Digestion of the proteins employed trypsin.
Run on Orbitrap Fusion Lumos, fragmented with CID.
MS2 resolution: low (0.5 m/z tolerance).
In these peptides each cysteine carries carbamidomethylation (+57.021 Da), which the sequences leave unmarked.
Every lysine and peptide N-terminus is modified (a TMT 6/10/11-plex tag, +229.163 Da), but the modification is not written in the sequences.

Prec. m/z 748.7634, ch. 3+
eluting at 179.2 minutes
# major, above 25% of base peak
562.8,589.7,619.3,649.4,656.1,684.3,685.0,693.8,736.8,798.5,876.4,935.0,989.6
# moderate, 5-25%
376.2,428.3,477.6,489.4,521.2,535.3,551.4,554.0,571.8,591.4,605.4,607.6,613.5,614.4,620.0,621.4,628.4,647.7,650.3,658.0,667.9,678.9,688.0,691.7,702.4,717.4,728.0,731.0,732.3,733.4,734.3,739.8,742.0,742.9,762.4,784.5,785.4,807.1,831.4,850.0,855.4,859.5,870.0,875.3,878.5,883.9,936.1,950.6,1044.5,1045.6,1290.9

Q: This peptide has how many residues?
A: A total of 15 residues.

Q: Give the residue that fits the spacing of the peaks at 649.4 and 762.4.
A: The spacing comes out at 113.0. That corresponds to leucine or isoleucine (L/I), residue mass 113.1.

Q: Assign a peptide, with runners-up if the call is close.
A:
1) EVYPHVSTIINICLK | almost certain

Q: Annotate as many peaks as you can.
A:
- y1, 376.2
- y2, 489.4
- y3, 649.4
- y4, 762.4
- y5, 876.4
- y6, 989.6
- y9, 1290.9
- b3, 621.4
- b5, 855.4
- b5(2+), 428.3
- b7(2+), 521.2
- b8(2+), 571.8
- b9(2+), 628.4
- b10(2+), 685.0
- b11(2+), 742.0
- b12(2+), 798.5
- b13(2+), 878.5
- b14(2+), 935.0
- y5-NH3, 859.5
- b8-H2O(2+), 562.8
- b9-H2O(2+), 619.3
- y3 iso1, 650.3

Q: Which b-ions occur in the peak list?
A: b3, b5, b7, b8, b9, b10, b11, b12, b13 and b14.

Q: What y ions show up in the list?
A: y1, y2, y3, y4, y5, y6 and y9.

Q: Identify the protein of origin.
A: Cullin-associated NEDD8-dissociated protein 1 (Cand1, P97536), residues 289 to 303.

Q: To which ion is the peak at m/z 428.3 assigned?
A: m/z 428.3, ion b5(2+), the first 5 residues (EVYPH), charge 2+.